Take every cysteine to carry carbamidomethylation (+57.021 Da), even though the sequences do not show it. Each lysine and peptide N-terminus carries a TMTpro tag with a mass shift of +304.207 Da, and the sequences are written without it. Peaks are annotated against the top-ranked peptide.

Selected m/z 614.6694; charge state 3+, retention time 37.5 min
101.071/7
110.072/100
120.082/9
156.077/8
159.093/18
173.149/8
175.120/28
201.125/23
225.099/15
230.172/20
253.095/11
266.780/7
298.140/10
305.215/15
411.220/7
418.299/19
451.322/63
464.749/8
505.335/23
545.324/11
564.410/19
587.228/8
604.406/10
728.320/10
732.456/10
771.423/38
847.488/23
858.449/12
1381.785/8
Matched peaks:
110.072 → immonium H
771.423 → y6
175.120 → y1
847.488 → b5
505.335 → b2
418.299 → b1
159.093 → immonium W
305.215 → whole tag
225.099 → int. HS
858.449 → y7
253.095 → int. DH
545.324 → y4
604.406 → b3
732.456 → b4
298.140 → int. PEA
101.071 → immonium Q
Suggested sequence: LSVQDHSPEALWR (secure)
Molecular formula: C76[13C]7H129N21[15N]2O24; Intensity explained: 64%; Bond coverage: 9 of 12; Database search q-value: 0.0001; Species: Mus musculus; Neutral mass: 1840.986 Da; Residues whose order the peaks leave open: P8-E9, A10-W12

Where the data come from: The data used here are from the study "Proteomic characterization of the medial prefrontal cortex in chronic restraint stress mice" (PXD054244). Organism(s): Mus musculus. Proteins were digested with trypsin. Acquisition was done on Orbitrap Fusion Lumos.